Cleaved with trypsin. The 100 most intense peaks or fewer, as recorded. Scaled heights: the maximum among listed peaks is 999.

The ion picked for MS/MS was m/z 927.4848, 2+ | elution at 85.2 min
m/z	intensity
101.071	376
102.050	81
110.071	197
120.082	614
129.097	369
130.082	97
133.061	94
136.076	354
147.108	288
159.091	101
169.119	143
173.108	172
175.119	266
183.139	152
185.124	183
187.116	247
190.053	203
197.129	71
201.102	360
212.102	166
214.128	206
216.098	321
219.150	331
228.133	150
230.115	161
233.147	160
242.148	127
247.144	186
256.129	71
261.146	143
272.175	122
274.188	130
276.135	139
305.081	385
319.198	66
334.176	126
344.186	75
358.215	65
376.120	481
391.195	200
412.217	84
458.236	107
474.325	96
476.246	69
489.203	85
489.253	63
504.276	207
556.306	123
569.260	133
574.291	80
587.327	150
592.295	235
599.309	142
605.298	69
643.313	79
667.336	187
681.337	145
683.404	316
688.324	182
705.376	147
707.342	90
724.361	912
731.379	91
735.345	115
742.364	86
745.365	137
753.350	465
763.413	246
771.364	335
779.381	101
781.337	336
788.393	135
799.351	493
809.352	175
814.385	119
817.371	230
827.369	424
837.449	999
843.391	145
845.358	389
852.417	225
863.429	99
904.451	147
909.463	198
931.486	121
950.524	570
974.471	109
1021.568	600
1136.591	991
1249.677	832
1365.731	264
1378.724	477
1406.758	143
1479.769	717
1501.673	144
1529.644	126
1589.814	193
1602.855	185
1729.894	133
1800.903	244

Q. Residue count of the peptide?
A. Number of residues: 16.

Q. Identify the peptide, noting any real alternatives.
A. VFQTELDAILGYISER
Confidence in the match: 99%

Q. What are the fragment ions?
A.
175.119 → y1
391.195 → y3
504.276 → y4
667.336 → y5
724.361 → y6
837.449 → y7
950.524 → y8
1021.568 → y9
1136.591 → y10
1249.677 → y11
1378.724 → y12
1479.769 → y13
247.144 → b2
476.246 → b4
605.298 → b5
904.451 → b8
707.342 → y6-NH3
731.379 → y13-H2O^2+
1589.814 → y14-H2O
458.236 → b4-H2O
219.150 → a2
334.176 → LGY internal
101.071 → Imm-Q
120.082 → Imm-F
136.076 → Imm-Y

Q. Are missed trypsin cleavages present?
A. Zero missed sites.